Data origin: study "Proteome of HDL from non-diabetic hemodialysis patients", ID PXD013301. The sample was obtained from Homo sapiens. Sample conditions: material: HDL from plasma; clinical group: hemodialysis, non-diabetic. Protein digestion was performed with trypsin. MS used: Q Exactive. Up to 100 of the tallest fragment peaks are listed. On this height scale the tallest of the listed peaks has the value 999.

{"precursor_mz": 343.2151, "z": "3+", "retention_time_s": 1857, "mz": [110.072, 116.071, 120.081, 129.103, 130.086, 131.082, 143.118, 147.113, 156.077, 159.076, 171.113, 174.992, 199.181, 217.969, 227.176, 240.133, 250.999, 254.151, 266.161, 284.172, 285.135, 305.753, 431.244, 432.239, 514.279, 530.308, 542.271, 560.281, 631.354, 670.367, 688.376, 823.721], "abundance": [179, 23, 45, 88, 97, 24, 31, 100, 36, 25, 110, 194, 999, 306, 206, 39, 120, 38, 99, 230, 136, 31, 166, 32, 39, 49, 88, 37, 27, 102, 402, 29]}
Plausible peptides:
#1 LLIGTVFHK: low
#2 ILIGTVFHK: low
Observed mass: 1026.623 Da
Annotation under the best match: 199.18 (a2), 688.38 (y6), 284.17 (y2), 227.18 (b2), 110.07 (imm H), 431.24 (y3), 285.14 (internal FH), 171.11 (internal IG), 670.37 (y6-H2O), 147.11 (y1), 266.16 (y2-H2O), 130.09 (y1-NH3), 129.10 (y1-H2O), 530.31 (y4), 120.08 (imm F), 143.12 (internal IG-CO), 631.35 (y5), 159.08 (internal GT), 131.08 (internal GT-CO)